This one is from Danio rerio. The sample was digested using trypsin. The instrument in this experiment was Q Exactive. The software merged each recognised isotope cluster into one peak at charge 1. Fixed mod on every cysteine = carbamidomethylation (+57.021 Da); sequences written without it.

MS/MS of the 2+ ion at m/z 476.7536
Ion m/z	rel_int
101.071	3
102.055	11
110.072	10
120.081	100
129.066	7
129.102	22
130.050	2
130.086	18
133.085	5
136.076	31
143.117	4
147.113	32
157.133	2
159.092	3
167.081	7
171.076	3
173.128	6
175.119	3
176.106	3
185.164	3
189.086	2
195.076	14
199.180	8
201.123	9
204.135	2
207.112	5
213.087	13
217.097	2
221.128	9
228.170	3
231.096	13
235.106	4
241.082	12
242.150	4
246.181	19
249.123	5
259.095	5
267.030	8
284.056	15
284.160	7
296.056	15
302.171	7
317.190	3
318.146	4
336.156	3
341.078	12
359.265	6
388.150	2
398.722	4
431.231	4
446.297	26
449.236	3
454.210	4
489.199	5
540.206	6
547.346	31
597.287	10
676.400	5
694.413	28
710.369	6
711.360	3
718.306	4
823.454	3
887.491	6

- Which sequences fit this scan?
  * EEFTSLVK: 0.99

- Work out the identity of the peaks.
  102.055,a1
120.081,Imm-F
129.102,y1-H2O
130.086,y1-NH3
147.113,y1
171.076,int(TS-H2O)
173.128,int(SL-CO)
189.086,int(TS)
201.123,int(SL)
221.128,int(FT-CO)
228.170,y2-H2O
231.096,a2
241.082,b2-H2O
246.181,y2
249.123,int(FT)
259.095,b2
284.160,int(TSL-H2O)
302.171,int(TSL)
318.146,int(FTS-H2O)
336.156,int(FTS)
359.265,y3
388.150,b3-H2O
446.297,y4
449.236,int(FTSL)
489.199,b4-H2O
547.346,y5
676.400,y6-H2O
694.413,y6
823.454,y7